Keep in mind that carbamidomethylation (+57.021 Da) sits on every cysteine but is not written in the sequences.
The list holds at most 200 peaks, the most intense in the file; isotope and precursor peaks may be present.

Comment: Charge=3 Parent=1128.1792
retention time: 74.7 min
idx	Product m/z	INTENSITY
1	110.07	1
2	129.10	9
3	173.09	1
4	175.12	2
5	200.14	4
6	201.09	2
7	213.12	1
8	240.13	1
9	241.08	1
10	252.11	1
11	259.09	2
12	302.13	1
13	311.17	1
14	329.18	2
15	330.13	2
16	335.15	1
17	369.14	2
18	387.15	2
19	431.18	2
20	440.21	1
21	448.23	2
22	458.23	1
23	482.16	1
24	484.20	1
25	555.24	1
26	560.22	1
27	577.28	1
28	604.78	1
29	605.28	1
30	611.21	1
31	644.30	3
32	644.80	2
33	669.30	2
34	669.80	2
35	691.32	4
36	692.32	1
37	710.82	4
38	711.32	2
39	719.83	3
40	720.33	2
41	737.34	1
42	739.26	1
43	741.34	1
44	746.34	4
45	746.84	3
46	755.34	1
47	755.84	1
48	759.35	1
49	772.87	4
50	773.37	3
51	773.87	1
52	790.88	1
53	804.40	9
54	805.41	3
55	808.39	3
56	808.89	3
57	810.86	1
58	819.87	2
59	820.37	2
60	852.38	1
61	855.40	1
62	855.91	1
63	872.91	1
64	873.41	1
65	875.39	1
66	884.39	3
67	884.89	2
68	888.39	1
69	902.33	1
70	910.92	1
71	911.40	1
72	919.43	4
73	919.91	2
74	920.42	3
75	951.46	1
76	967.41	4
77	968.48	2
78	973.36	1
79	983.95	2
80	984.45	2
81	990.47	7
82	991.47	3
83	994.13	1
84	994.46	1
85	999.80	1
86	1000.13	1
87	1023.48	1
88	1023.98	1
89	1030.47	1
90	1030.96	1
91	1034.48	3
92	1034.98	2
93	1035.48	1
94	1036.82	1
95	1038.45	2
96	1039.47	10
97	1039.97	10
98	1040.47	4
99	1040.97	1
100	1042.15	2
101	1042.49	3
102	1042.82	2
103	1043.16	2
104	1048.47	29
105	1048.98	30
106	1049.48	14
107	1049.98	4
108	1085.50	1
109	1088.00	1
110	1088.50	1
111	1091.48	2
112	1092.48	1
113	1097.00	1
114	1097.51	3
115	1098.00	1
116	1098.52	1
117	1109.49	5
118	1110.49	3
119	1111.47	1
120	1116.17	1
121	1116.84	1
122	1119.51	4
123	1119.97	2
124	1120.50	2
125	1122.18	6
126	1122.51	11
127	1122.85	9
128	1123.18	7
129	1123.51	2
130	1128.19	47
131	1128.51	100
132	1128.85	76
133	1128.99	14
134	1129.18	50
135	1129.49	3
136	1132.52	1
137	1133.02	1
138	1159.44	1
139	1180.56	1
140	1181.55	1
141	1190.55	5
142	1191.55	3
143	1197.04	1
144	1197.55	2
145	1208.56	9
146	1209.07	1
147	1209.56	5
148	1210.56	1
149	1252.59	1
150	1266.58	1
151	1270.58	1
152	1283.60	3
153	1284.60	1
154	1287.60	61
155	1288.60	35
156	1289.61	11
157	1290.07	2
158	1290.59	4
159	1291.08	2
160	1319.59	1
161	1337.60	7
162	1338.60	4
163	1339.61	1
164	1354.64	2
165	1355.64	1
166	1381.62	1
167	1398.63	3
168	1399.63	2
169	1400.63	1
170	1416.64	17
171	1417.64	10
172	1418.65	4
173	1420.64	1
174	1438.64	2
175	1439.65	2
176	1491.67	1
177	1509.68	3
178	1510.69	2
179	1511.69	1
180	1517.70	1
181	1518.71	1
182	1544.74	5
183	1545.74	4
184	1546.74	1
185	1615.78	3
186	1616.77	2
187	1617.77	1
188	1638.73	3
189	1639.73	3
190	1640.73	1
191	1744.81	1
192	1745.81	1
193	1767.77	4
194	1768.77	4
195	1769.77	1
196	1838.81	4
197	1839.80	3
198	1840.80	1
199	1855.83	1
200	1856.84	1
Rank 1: EEQPPRDDAAVETAEEAKEPAEADINELCR, high
PTMs: only the fixed ones | Calculated monoisotopic mass: 3381.5267 Da | Bond coverage: 26 of 29 | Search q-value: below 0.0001 | Protein match: Biogenesis of lysosome-related organelles complex 1 subunit 2 (Bloc1s2, Q9CWG9) | Residues: 14-43 | Protein's organism: Mus musculus | Order not fixed by the main ion series: P5-D7
Ions assigned:
175.12,y1
335.15,y2
448.23,y3
577.28,y4
691.32,y5
804.40,y6
919.43,y7
990.47,y8
1119.51,y9
1190.55,y10
1287.60,y11
644.30,y11(2+)
1416.64,y12
1544.74,y13
772.87,y13(2+)
1615.78,y14
808.39,y14(2+)
1744.81,y15
872.91,y15(2+)
1023.48,y18(2+)
1088.00,y19(2+)
1042.15,y28(3+)
259.09,b2
387.15,b3
484.20,b4
852.38,b7
967.41,b8
1038.45,b9
1109.49,b10
555.24,b10(2+)
1208.56,b11
604.78,b11(2+)
1337.60,b12
669.30,b12(2+)
1438.64,b13
719.83,b13(2+)
1509.68,b14
755.34,b14(2+)
1638.73,b15
819.87,b15(2+)
1767.77,b16
884.39,b16(2+)
1838.81,b17
919.91,b17(2+)
983.95,b18(2+)
1048.47,b19(2+)
1097.00,b20(2+)
1132.52,b21(2+)
1197.04,b22(2+)
1290.07,b24(2+)
1270.58,y11-17
1398.63,y12-18
241.08,b2-18
369.14,b3-18
1091.48,b10-18
1319.59,b12-18
1420.64,b13-18
710.82,b13-18(2+)
1491.67,b14-18
746.34,b14-18(2+)
810.86,b15-18(2+)
875.39,b16-18(2+)
1039.47,b19-18(2+)
1180.56,a11
1122.18,p-18(3+)
1128.19,p(3+)
173.09,internal TA
200.14,internal AK
201.09,internal AE
302.13,internal ETA
311.17,internal EAK-18
329.18,internal EAK
330.13,internal AEE
431.18,internal ETAE
458.23,internal EEAK
605.28,b11(2+) iso1
644.80,y11(2+) iso1
669.80,b12(2+) iso1
692.32,y5 iso1
711.32,b13-18(2+) iso1
720.33,b13(2+) iso1
746.84,b14-18(2+) iso1
755.84,b14(2+) iso1
773.37,y13(2+) iso1
773.87,y13(2+) iso2
805.41,y6 iso1
808.89,y14(2+) iso1
820.37,b15(2+) iso1
873.41,y15(2+) iso1
884.89,b16(2+) iso1
920.42,b17(2+) iso1
984.45,b18(2+) iso1
991.47,y8 iso1
1023.98,y18(2+) iso1
1039.97,b19-18(2+) iso1
1040.47,b19-18(2+) iso2
1040.97,b19-18(2+) iso3
1042.49,y28(3+) iso1
1042.82,y28(3+) iso2
1043.16,y28(3+) iso3
1048.98,b19(2+) iso1
1049.48,b19(2+) iso2
1049.98,b19(2+) iso3
1088.50,y19(2+) iso1
1092.48,b10-18 iso1
1110.49,b10 iso1
1120.50,y9 iso1
1122.51,p-18(3+) iso1
1122.85,p-18(3+) iso2
1123.18,p-18(3+) iso3
1128.51,p(3+) iso1
1128.85,p(3+) iso2
1129.18,p(3+) iso3
1133.02,b21(2+) iso1
1191.55,y10 iso1
1197.55,b22(2+) iso1
1209.56,b11 iso1
1210.56,b11 iso2
1288.60,y11 iso1
1289.61,y11 iso2
1338.60,b12 iso1
1339.61,b12 iso2
1399.63,y12-18 iso1
1400.63,y12-18 iso2
1417.64,y12 iso1
1418.65,y12 iso2
1439.65,b13 iso1
1510.69,b14 iso1
1511.69,b14 iso2
1545.74,y13 iso1
1546.74,y13 iso2
1616.77,y14 iso1
1617.77,y14 iso2
1639.73,b15 iso1
1640.73,b15 iso2
1745.81,y15 iso1
1768.77,b16 iso1
1769.77,b16 iso2
1839.80,b17 iso1
1840.80,b17 iso2

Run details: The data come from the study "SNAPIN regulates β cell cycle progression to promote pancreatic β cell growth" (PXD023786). The sample was sourced from Mus musculus. The study asks how SNAPIN promotes pancreatic beta cell growth. Flag-tagged SNAPIN or an empty vector was expressed in mouse Min6 beta cells and immunoprecipitated with Flag beads in triplicate, and the bound proteins were identified by LC-MS/MS to find SNAPIN-interacting proteins. Sample conditions: strain: Min6; material: pancreatic beta cell line cells; treatment: anti-Flag pull-down; extract: Flag immunoprecipitation eluate. Digestion enzyme: trypsin. Acquisition details: instrument Orbitrap Fusion Lumos, fragmentation HCD.